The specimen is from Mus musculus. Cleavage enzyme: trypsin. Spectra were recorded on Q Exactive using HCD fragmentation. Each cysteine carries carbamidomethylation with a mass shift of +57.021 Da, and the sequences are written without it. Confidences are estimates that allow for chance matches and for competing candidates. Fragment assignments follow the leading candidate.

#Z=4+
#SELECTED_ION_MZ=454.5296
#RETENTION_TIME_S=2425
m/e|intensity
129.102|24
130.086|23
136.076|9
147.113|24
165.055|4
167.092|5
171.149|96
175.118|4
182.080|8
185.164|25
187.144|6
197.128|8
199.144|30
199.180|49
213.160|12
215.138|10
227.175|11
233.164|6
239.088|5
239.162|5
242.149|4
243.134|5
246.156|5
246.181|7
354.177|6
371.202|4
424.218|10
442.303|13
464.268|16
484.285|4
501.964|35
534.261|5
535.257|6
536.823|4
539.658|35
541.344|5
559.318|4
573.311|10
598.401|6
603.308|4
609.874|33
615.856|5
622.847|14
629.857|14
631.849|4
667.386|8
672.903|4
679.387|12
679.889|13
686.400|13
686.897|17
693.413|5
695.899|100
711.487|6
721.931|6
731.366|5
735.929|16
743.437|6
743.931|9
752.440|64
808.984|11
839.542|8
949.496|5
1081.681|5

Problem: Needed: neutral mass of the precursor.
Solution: Computed: 1814.089 Da. Method: (m/z − 1.00728) × 4.

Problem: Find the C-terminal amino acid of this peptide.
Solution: Lysine, i.e. K.

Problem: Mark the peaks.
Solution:
  147.113 y1 +K
  246.181 y2 +V
  442.303 y4 +PV
  598.401 y5 +R
  711.487 y6 +L
  839.542 y7 +Q
  1081.681 y8 +K(+114.04)
  541.344 y8++
  609.874 y9++ +H
  667.386 y10++ +D
  695.899 y11++ +G
  464.268 y11+++
  752.440 y12++ +L
  501.964 y12+++
  808.984 y13++ +L
  539.658 y13+++
  199.144 b2 +VV
  735.929 b12++
  129.102 y1-H2O
  130.086 y1-NH3
  686.897 y11-H2O++
  743.437 y12-H2O++
  743.931 y12-NH3++
  171.149 a2
  185.164 VL-CO internal
  197.128 PV internal
  199.180 LL-CO internal
  213.160 VL internal
  227.175 LL internal
  242.149 QL internal
  371.202 K(+114.04)Q internal
  484.285 K(+114.04)QL internal

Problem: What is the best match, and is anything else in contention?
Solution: VVLLGDHK(+114.04)QLRPVVK [almost certain]

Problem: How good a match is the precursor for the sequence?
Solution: A theoretical m/z of 454.5295 puts the error at +0.1 ppm.

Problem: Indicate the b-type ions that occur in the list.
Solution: b2 and b12.

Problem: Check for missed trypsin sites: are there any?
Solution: No missed cleavages.

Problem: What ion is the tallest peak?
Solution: The ion y11++ accounts for m/z 695.899: the last 11 residues (GDHKQLRPVVK), charge 2+.